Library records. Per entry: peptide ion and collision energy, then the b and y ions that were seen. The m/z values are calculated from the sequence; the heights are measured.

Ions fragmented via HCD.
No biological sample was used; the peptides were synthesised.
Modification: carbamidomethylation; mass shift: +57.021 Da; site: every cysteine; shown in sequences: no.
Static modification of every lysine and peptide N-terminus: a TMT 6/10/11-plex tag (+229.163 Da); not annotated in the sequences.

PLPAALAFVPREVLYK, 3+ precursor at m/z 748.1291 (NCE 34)
327.223	20	b1
376.276	270	y1
440.307	729	b2
539.339	140	y2
567.348	160	y7^2+
608.397	60	b4
616.882	30	y8^2+
652.423	80	y3
679.434	110	b5
681.927	130	b11^2+
690.416	50	y9^2+
725.935	80	y10^2+
751.492	80	y4
782.477	100	y11^2+
792.518	50	b6
795.982	20	b13^2+
817.995	50	y12^2+
852.524	50	b14^2+
863.555	110	b7
880.534	80	y5
902.040	999	y14^2+
934.056	70	b15^2+
958.582	60	y15^2+
1010.624	90	b8
1109.692	90	b9
1133.688	40	y7

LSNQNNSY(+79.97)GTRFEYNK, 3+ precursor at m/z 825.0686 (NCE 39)
343.254	999	b1
376.276	719	y1
430.286	440	b2
490.319	470	y2
543.301	80	y6^2+
544.329	370	b3
593.825	30	y7^2+
622.335	80	y8^2+
653.382	559	y3
672.388	240	b4
743.850	30	y9^2+
772.856	40	b11^2+
782.425	250	y4
786.431	240	b5
844.388	40	y11^2+
900.474	130	b6
910.912	30	b13^2+
929.493	220	y5
987.506	80	b7
1065.976	50	y15^2+

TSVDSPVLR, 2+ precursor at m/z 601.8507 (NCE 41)
175.119	659	y1
288.203	70	y2
331.218	140	b1
418.250	180	b2
484.324	130	y4
517.318	140	b3
571.356	999	y5
632.345	709	b4
686.383	60	y6
719.377	529	b5
785.452	30	y7
816.430	80	b6
872.484	100	y8
915.498	120	b7

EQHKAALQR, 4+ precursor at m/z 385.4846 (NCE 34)
175.119	662	y1
303.178	101	y2
312.669	213	b3^2+
327.868	180	b4^3+
351.547	157	b5^3+
359.213	471	b1
375.226	22	b6^3+
416.262	180	y3
458.301	415	y6^2+
487.271	999	b2
491.298	45	b4^2+
526.830	90	y7^2+
558.336	606	y5
562.335	45	b6^2+
624.330	34	b3

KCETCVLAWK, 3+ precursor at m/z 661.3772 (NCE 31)
281.681	20	y2^2+
294.218	40	b1^2+
373.742	10	y4^2+
374.233	30	b2^2+
376.276	340	y1
438.754	230	b3^2+
489.278	140	b4^2+
562.355	599	y2
569.293	739	b5^2+
587.428	20	b1
618.336	100	y8^2+
618.828	979	b6^2+
633.392	739	y3
675.370	999	b7^2+
710.888	729	b8^2+
746.476	519	y4
803.928	70	b9^2+
845.545	120	y5
876.501	30	b3
977.549	30	b4
1005.575	100	y6
1106.623	80	y7
1137.580	40	b5
1235.666	20	y8
1236.648	60	b6
1349.732	40	b7
1395.696	20	y9
1420.769	40	b8

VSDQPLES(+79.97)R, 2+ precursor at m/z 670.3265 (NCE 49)
175.119	270	y1
329.239	300	b1
341.152	20	y5^2+
416.271	140	b2
531.298	999	b3
659.356	470	b4
756.409	40	b5

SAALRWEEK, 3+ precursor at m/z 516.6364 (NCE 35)
253.163	103	y2^2+
317.202	103	b1
364.734	482	b5^2+
376.276	999	y1
388.239	207	b2
457.774	34	b6^2+
459.276	758	b3
488.774	69	y5^2+
505.318	827	y2
522.295	379	b7^2+
572.361	310	b4
580.835	69	y7^2+
586.817	276	b8^2+
616.353	379	y8^2+
634.361	551	y3
820.440	586	y4

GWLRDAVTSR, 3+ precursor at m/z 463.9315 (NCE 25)
175.119	639	y1
231.637	50	y4^2+
262.151	100	y2
287.192	50	b1
363.199	529	y3
371.732	589	b4^2+
402.720	60	y7^2+
429.245	999	b5^2+
459.262	140	y8^2+
462.267	370	y4
473.271	430	b2
514.298	420	b7^2+
533.304	629	y5
552.301	50	y9^2+
564.822	599	b8^2+
586.355	380	b3
608.338	939	b9^2+
648.331	719	y6

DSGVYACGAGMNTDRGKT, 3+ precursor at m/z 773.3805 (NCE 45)
345.197	559	b1
345.727	150	y4^2+
432.229	270	b2
477.323	70	y2
489.251	829	b3
534.345	250	y3
588.319	999	b4
690.446	100	y4
751.382	500	b5
805.473	20	y5
822.419	210	b6
982.450	60	b7
1039.472	60	b8
1110.509	30	b9
1167.530	30	b10
1208.625	20	y9
1336.684	40	y11
1496.715	30	y12

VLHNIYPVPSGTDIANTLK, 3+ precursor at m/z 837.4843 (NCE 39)
290.194	240	b3^2+
329.239	70	b1
347.216	999	b4^2+
376.276	220	y1
403.758	340	b5^2+
442.323	170	b2
485.290	120	b6^2+
489.360	140	y2
533.816	30	b7^2+
579.382	190	b3
590.407	110	y3
673.380	40	y11^2+
693.424	280	b4
704.450	160	y4
775.488	210	y5
806.509	190	b5
888.572	70	y6
969.572	160	b6
1003.599	30	y7
1066.625	20	b7
1104.646	20	y8
1161.668	30	y9
1165.693	60	b8
1248.700	20	y10
1345.752	130	y11
1541.874	20	y13

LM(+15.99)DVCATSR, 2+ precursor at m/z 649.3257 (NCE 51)
175.119	999	y1
262.151	250	y2
343.254	416	b1
363.199	111	y3
434.236	180	y4
490.290	42	b2
594.266	97	y5
605.317	194	b3
693.335	541	y6
704.385	14	b4
808.362	83	y7

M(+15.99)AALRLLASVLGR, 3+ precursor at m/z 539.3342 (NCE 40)
175.119	619	y1
232.140	110	y2
345.224	170	y3
377.206	30	b1
394.736	60	b5^2+
444.293	130	y4
448.243	70	b2
492.819	50	y9^2+
519.280	160	b3
531.325	500	y5
543.339	20	b8^2+
549.361	80	y10^2+
584.880	250	y11^2+
586.855	130	b9^2+
602.362	869	y6
620.398	999	y12^2+
632.364	30	b4
636.389	80	b10^2+
715.446	639	y7
828.530	569	y8